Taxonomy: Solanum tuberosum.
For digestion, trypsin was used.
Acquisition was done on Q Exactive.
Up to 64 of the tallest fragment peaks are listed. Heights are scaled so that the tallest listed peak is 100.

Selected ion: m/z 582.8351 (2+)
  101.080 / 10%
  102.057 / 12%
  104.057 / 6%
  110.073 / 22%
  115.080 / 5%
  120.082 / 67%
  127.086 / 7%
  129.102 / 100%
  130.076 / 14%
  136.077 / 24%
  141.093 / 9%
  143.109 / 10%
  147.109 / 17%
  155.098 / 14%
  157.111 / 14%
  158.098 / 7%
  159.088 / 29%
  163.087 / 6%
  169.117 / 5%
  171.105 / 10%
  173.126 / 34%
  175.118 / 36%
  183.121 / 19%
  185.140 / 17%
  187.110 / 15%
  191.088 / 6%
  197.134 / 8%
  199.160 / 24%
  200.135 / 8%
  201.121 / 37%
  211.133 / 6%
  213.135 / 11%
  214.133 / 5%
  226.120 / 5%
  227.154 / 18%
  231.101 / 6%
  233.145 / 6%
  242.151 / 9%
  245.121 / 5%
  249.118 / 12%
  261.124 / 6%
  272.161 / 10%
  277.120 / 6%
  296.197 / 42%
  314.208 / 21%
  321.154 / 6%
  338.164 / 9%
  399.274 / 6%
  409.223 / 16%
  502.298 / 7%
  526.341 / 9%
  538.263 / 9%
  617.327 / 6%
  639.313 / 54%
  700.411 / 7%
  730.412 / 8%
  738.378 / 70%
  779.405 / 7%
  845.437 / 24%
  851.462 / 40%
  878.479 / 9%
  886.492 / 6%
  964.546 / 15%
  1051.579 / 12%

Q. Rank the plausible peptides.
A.
  LSLLVTEAYR, probability 99%

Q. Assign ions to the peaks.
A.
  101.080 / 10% unknown
  102.057 / 12% unknown
  104.057 / 6% unknown
  110.073 / 22% unknown
  115.080 / 5% unknown
  120.082 / 67% unknown
  127.086 / 7% unknown
  129.102 / 100% unknown
  130.076 / 14% unknown
  136.077 / 24% imm(Y)
  141.093 / 9% unknown
  143.109 / 10% unknown
  147.109 / 17% unknown
  155.098 / 14% unknown
  157.111 / 14% unknown
  158.098 / 7% unknown
  159.088 / 29% unknown
  163.087 / 6% unknown
  169.117 / 5% unknown
  171.105 / 10% unknown
  173.126 / 34% a2
  175.118 / 36% y1
  183.121 / 19% unknown
  185.140 / 17% unknown
  187.110 / 15% unknown
  191.088 / 6% unknown
  197.134 / 8% unknown
  199.160 / 24% unknown
  200.135 / 8% unknown
  201.121 / 37% b2
  211.133 / 6% unknown
  213.135 / 11% unknown
  214.133 / 5% unknown
  226.120 / 5% unknown
  227.154 / 18% unknown
  231.101 / 6% unknown
  233.145 / 6% unknown
  242.151 / 9% unknown
  245.121 / 5% unknown
  249.118 / 12% unknown
  261.124 / 6% unknown
  272.161 / 10% unknown
  277.120 / 6% unknown
  296.197 / 42% b3-H2O
  314.208 / 21% b3
  321.154 / 6% y2-NH3
  338.164 / 9% unknown
  399.274 / 6% unknown
  409.223 / 16% y3
  502.298 / 7% unknown
  526.341 / 9% unknown
  538.263 / 9% y4
  617.327 / 6% unknown
  639.313 / 54% y5
  700.411 / 7% unknown
  730.412 / 8% unknown
  738.378 / 70% y6
  779.405 / 7% unknown
  845.437 / 24% unknown
  851.462 / 40% y7
  878.479 / 9% unknown
  886.492 / 6% unknown
  964.546 / 15% y8
  1051.579 / 12% y9

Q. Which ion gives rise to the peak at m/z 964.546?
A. m/z: 964.546 | Ion: y8 | Description: the last 8 residues (LLVTEAYR), charge 1+

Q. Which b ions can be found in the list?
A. b2 and b3.

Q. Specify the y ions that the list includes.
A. y1, y3, y4, y5, y6, y7, y8 and y9.

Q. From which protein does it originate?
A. Nucleoid-associated protein (KY290_035114, A0ABQ7U5J6), residues 152 to 161 (shared; other genes: 1).